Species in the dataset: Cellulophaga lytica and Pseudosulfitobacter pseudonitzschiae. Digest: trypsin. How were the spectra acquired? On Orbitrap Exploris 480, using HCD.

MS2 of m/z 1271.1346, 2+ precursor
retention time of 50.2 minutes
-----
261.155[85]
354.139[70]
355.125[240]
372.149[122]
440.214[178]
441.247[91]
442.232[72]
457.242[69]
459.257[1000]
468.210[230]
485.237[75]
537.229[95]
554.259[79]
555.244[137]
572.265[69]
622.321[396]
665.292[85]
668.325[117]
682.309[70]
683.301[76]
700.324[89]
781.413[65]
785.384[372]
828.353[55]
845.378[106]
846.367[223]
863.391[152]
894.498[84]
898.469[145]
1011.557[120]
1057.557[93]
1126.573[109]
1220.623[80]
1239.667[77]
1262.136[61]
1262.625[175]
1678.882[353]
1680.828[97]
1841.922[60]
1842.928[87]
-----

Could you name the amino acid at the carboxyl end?
Residue: lysine (K).

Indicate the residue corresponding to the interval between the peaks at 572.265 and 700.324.
That is a gap of 128.059, so it matches glutamine (Q) (residue mass 128.059).

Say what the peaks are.
261.16 y2 +NK
459.26 y4 +PT
622.32 y5 +Y
785.38 y6 +Y
898.47 y7 +I
1011.56 y8 +L
1126.57 y9 +D
1239.67 y10 +L
1678.88 y14
1841.92 y15 +Y
372.15 b4
485.24 b5 +L
572.27 b6 +S
700.32 b7 +Q
863.39 b8 +Y
441.25 y4-H2O
442.23 y4-NH3
354.14 b4-H2O
355.13 b4-NH3
468.21 b5-NH3
554.26 b6-H2O
555.24 b6-NH3
682.31 b7-H2O
683.30 b7-NH3
845.38 b8-H2O
846.37 b8-NH3
457.24 a5
1262.14 parent-H2O++
1262.63 parent-NH3++
440.21 int PDNL
668.33 int PDNLLD
1842.93 y15 iso1

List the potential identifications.
1. QGADLSQYPDNLLDLIYYPTNK: 0.99

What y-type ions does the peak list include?
y2, y4, y5, y6, y7, y8, y9, y10, y14 and y15.

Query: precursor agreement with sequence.
Calculation gives m/z 1271.1290, hence an error of +4.4 ppm.

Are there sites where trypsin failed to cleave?
There are none.

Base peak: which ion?
You are looking at y4 at m/z 459.257, which corresponds to the last 4 residues (PTNK), charge 1+.